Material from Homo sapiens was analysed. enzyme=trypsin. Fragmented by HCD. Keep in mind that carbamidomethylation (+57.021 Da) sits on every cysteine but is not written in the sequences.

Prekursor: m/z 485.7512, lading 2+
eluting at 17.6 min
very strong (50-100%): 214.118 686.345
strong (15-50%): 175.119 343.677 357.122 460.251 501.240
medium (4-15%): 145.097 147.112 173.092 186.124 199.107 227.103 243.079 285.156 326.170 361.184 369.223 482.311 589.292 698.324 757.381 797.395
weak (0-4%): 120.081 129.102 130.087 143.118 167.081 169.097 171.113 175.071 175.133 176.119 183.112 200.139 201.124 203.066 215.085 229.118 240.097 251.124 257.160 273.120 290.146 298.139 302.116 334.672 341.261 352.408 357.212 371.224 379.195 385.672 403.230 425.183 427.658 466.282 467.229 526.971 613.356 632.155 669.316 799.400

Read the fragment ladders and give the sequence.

Precursor m/z 485.7512, charge 2+, neutral mass 969.488 Da.

From the C-terminus, the y series, with water plus one proton (19.018) as its origin:
y1 175.119: +156.101 = R
y2 290.146: +115.027 = D
y3 361.184: +71.038 = A
y4 460.251: +99.067 = V
y5 589.292: +129.041 = E
y6 686.345: +97.053 = P
y7 757.381: +71.036 = A
The last y ion falls 213.11 short of MH+, which corresponds to a mass that would fit G + R, or N + V

b series, reading in from the N-terminus, initial value a proton (1.007):
b2 214.118: +213.111 = a mass that would fit G + R, or N + V
b3 285.156: +71.038 = A

From these steps alone: <gap 213.111>APEVADR.

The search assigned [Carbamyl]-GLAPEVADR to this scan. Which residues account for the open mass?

213.111 Da is [Carbamyl]-GL, whose residues add up to 213.111.
Total: 969.488 Da calculated, 969.488 Da from the precursor.

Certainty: 99%
Fragment assignments:
* 143.118 = int VA-CO
* 169.097 = int AP
* 171.113 = int VA
* 175.119 = y1
* 186.124 = a2
* 199.107 = int PE-CO
* 201.124 = int EV-CO
* 214.118 = b2
* 227.103 = int PE
* 229.118 = int EV
* 257.160 = a3
* 273.120 = y2-NH3
* 285.156 = b3
* 290.146 = y2
* 298.139 = int APE
* 326.170 = int PEV
* 334.672 = y6-H2O^2+
* 343.677 = y6^2+
* 361.184 = y3
* 379.195 = y7^2+
* 460.251 = y4
* 589.292 = y5
* 669.316 = y6-NH3
* 686.345 = y6
* 757.381 = y7